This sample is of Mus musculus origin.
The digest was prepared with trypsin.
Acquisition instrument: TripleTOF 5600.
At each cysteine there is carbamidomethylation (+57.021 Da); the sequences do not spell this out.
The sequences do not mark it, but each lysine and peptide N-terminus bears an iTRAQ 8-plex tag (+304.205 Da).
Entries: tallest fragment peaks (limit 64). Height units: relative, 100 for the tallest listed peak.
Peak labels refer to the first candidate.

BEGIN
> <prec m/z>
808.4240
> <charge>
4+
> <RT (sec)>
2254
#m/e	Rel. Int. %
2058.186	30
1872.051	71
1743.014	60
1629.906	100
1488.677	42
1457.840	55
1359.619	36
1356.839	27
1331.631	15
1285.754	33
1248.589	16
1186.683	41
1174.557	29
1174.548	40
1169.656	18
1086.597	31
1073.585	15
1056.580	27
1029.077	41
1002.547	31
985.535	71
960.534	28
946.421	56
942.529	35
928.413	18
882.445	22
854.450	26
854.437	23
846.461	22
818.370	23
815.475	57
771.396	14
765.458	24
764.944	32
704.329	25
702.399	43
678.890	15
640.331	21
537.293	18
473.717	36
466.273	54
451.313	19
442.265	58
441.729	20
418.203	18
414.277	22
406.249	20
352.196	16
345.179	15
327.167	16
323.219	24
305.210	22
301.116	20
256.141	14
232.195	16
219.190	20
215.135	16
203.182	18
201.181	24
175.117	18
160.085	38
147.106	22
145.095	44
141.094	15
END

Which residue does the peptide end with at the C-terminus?
The residue is arginine (R).

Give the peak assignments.
- y1, 175.117
- tag ion, 305.210
- y3-NH3, 352.196
- a1, 414.277
- b1, 442.265
- y4, 466.273
- b6++, 473.717
- y9++, 537.293
- b3-CH4SO, 640.331
- y12++, 678.890
- y6-NH3, 702.399
- b3, 704.329
- y14++, 764.944
- y15++, 815.475
- b5, 818.370
- b6-H2O, 928.413
- b6, 946.421
- y8-NH3, 985.535
- y8, 1002.547
- y19++, 1029.077
- y9-NH3, 1056.580
- y9, 1073.585
- y20++, 1086.597
- y10-NH3, 1169.656
- b8, 1174.548
- y10, 1186.683
- y11, 1285.754
- a10, 1331.631
- b10, 1359.619
- y13, 1457.840
- b11, 1488.677
- y15, 1629.906
- y16, 1743.014
- y17, 1872.051

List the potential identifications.
HM(+15.99)DGGQIDGQEITATAVLAPWPRPPPR
Confidence: very strong, 99%

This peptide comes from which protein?
RNA-binding protein with serine-rich domain 1 (Rnps1, Q99M28), residues 222 to 248.

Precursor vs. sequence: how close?
By calculation the m/z is 808.4225, which means an error of +1.8 ppm.

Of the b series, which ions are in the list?
b1, b3, b5, b6, b8, b10 and b11.

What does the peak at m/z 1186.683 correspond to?
The ion y10 gives the peak at m/z 1186.683; it corresponds to the last 10 residues (LAPWPRPPPR), charge 1+.